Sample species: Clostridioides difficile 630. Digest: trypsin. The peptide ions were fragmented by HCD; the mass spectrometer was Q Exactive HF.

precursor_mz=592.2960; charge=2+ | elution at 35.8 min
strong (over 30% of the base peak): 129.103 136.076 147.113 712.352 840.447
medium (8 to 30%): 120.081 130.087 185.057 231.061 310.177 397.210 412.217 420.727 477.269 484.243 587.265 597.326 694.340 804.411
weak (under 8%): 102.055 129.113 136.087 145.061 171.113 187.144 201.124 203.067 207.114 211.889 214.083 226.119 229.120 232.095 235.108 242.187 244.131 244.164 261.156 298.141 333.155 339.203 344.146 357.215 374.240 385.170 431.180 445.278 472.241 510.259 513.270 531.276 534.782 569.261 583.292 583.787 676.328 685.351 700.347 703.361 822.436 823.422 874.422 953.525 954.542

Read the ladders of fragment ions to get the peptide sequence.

Precursor at m/z 592.2960 and 2+, hence neutral mass 1182.577 Da.

The y series is read from the C-terminus and starts from water plus a proton (19.018):
y1 147.113: +128.095 = K
y2 310.177: +163.064 = Y
y3 397.210: +87.033 = S
y4 484.243: +87.033 = S
y5 597.326: +113.083 = L/I
y6 712.352: +115.026 = D
y7 840.447: +128.095 = K
y8 953.525: +113.078 = L/I
The whole peptide (MH+) lies 230.06 above the last y ion, matching a mass that would fit D + D

b ions, from the N-terminus, starting at a proton (1.007):
b2 231.061: +230.054 = a mass that would fit D + D
b3 344.146: +113.085 = L/I
b4 472.241: +128.095 = K
b5 587.265: +115.024 = D
b6 700.347: +113.082 = L/I
b8 874.422: +174.075 = a mass that would fit S + S
Step from the final b ion to the whole peptide (MH+ - H2O): 291.15 = a gap (could be K + Y, in either order)

That gives (230.054 Da)LKDLSSYK; these steps do not settle the rest. Any L could be I.

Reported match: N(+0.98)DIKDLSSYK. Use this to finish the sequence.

N(+0.98)D weighs 230.054, for the gap of 230.054.
The peptide's calculated mass is 1182.577 Da.

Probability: 99%
What each peak is:
mz,ion
129.103,y1-H2O
130.087,y1-NH3
136.076,imm Y
147.113,y1
201.124,int LS
203.067,a2
229.120,int DI
231.061,b2
242.187,int IK
244.131,int KD
310.177,y2
344.146,b3
357.215,int DIK
397.210,y3
412.217,y7-NH3 2+
420.727,y7 2+
472.241,b4
477.269,y8 2+
484.243,y4
534.782,y9 2+
569.261,b5-H2O
583.292,precursor-H2O 2+
583.787,precursor-NH3 2+
587.265,b5
597.326,y5
694.340,y6-H2O
700.347,b6
712.352,y6
822.436,y7-H2O
823.422,y7-NH3
840.447,y7
874.422,b8
953.525,y8